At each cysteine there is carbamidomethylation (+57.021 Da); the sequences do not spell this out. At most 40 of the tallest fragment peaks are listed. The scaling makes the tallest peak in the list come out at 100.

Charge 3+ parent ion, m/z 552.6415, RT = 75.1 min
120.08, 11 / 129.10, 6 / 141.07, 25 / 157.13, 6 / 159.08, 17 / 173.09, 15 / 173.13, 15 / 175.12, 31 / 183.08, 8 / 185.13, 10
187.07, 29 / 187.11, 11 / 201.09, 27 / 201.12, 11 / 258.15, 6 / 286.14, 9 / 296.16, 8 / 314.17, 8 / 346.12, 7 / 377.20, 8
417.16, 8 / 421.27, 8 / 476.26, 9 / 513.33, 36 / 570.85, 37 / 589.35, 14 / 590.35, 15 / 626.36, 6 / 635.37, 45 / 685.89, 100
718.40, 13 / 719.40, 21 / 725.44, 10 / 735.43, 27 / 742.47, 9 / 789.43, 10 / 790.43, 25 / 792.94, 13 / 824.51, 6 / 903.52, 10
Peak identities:
  175.12 y1
  742.47 y7
  421.27 y8^2+
  513.33 y10^2+
  570.85 y11^2+
  635.37 y12^2+
  685.89 y13^2+
  735.43 y14^2+
  792.94 y15^2+
  187.07 b2
  286.14 b3
  725.44 y7-NH3
  824.51 y8-NH3
  626.36 y12-H2O^2+
  159.08 a2
  258.15 a3
  157.13 AL-CO internal
  173.13 VT-CO internal
  185.13 AL internal
  201.12 VT internal
  346.12 TED internal
  417.16 TEDA internal
Candidates:
1. ADVTEDALVAAGVIRR (confidence 0.99)
Chemical formula: C70H122N22O24
Theoretical neutral mass: 1654.9002 Da
Error: +1.5 ppm
Explained intensity: 65%
Bonds covered: 9 of 15
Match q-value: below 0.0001
Organism: Paracoccus denitrificans
Precursor neutral mass: 1654.903 Da

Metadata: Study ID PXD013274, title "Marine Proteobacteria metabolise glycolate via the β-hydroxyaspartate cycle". The sample is from Paracoccus denitrificans PD1222. Experimental condition: strain: PD1222; material: cells; time: mid-exponential phase; extract: SDS lysate, tryptic peptides (SP3). Digest: trypsin. Acquisition instrument: Q Exactive.